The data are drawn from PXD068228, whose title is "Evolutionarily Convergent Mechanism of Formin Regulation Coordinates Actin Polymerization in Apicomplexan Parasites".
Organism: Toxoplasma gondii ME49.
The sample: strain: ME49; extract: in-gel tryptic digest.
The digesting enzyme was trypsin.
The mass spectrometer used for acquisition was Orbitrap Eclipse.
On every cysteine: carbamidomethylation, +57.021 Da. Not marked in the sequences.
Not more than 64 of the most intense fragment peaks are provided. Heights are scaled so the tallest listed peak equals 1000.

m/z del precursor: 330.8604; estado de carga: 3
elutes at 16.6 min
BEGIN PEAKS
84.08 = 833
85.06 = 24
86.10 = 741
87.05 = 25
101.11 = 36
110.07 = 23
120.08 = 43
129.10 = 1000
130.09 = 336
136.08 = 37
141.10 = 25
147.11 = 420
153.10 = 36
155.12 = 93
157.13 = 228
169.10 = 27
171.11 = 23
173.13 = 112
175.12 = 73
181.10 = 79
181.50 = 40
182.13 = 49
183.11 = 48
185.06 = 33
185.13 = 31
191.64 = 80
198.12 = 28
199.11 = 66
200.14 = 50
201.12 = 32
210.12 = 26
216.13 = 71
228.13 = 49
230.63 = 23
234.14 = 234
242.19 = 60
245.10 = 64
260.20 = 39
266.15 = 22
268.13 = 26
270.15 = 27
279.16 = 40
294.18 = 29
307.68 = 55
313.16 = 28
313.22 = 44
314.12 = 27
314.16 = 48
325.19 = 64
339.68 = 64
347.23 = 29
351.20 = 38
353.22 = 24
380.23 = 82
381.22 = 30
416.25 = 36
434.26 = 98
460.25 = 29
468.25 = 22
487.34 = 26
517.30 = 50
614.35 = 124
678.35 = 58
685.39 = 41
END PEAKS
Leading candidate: LKAPM[Oxidation]SLSK (prob. 0.99)
Elemental formula: C43H79N11O13S; Theoretical neutral mass: 989.5580 Da; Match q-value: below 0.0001; Source protein: Ribosomal protein RPL18 (RPL18, A0A125YRB1); Position in protein: 58-66; Precursor neutral mass: 989.559 Da; Order not fixed by the main ion series: L1-K2, P4-M5
Annotated peaks: 147.11 = y1; 234.14 = y2; 347.23 = y3; 434.26 = y4; 678.35 = y6; 339.68 = y6^2+; 242.19 = b2; 313.22 = b3; 279.16 = b5^2+; 129.10 = y1-H2O; 130.09 = y1-NH3; 216.13 = y2-H2O; 416.25 = y4-H2O; 517.30 = y5-CH4SO; 614.35 = y6-CH4SO; 307.68 = y6-CH4SO^2+; 685.39 = y7-CH4SO; 314.16 = b6-NH3^2+; 325.19 = precursor-NH3^3+; 84.08 = imm(K-NH3); 86.10 = imm(L/I); 101.11 = imm(K)